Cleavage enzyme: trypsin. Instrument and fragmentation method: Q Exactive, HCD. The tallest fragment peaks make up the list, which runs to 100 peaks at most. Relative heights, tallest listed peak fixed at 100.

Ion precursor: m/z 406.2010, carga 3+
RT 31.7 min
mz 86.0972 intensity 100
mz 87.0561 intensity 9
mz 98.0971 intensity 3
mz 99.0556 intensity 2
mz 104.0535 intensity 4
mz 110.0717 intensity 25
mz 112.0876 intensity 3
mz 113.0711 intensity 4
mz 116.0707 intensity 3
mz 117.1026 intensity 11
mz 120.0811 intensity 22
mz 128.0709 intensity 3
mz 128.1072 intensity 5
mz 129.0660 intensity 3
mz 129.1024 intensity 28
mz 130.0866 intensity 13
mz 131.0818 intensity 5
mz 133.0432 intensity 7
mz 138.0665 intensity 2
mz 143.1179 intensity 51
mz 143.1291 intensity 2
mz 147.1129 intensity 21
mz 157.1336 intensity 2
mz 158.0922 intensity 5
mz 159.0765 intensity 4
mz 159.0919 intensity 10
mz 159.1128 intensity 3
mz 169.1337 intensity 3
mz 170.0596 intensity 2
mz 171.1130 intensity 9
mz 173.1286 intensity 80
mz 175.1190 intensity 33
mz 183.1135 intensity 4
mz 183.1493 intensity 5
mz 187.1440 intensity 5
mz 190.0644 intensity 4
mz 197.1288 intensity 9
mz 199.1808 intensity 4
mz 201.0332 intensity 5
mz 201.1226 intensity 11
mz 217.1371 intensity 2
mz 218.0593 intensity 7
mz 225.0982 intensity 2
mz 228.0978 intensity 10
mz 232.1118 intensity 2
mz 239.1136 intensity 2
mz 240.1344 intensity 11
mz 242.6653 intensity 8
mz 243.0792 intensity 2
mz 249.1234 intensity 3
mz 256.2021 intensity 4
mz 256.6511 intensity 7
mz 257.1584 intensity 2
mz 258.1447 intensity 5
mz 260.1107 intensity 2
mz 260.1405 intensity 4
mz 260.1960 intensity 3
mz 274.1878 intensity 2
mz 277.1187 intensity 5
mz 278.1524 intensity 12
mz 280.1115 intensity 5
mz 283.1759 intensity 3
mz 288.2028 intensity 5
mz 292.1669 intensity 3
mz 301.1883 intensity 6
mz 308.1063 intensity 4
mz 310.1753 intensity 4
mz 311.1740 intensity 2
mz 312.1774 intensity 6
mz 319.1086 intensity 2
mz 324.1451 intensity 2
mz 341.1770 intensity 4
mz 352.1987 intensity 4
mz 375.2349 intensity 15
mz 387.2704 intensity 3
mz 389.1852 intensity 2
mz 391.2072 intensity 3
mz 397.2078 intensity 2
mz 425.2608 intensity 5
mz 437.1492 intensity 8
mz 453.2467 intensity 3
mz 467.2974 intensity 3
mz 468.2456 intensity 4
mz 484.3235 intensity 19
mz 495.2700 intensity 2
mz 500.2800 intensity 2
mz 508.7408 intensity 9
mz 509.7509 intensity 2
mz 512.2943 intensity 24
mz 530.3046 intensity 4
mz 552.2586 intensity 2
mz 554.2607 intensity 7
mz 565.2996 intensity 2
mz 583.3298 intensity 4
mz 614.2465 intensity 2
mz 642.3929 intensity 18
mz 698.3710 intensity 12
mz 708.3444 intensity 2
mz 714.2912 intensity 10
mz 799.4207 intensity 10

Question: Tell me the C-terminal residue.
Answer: R, that is, arginine.

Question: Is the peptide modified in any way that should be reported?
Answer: Yes. On the peptide: carbamidomethylation on C4.

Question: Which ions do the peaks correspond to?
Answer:
| m/z | ion |
|---|---|
| 175.1190 | y1+ +R |
| 288.2028 | y2+ +L |
| 375.2349 | y3+ +S |
| 512.2943 | y4+ +H |
| 256.6511 | y4++ |
| 698.3710 | y5+ +W |
| 799.4207 | y6+ +T |
| 508.7408 | y8++ +GC(cam) |
| 201.1226 | b2+ +SL |
| 258.1447 | b3+ +G |
| 158.0922 | y1-NH3+ |
| 495.2700 | y4-NH3+ |
| 341.1770 | y5-NH3++ |
| 391.2072 | y6-H2O++ |
| 183.1135 | b2-H2O+ |
| 240.1344 | b3-H2O+ |
| 173.1286 | a2+ |
| 143.1179 | LG-CO internal |
| 171.1130 | LG internal |
| 190.0644 | GC(cam)-CO internal |
| 218.0593 | GC(cam) internal |
| 225.0982 | HS internal |
| 319.1086 | GC(cam)T internal |
| 324.1451 | WH internal |
| 86.0972 | imm. L/I |
| 110.0717 | imm. H |
| 112.0876 | imm. R-NH3 |
| 133.0432 | imm. C(cam) |
| 159.0919 | imm. W |

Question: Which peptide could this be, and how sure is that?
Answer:
  SLGC(cam)TWHSLR | 99%

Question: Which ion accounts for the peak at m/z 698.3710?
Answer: m/z 698.3710 is labelled y5+, which refers to the last 5 residues (WHSLR), charge 1+.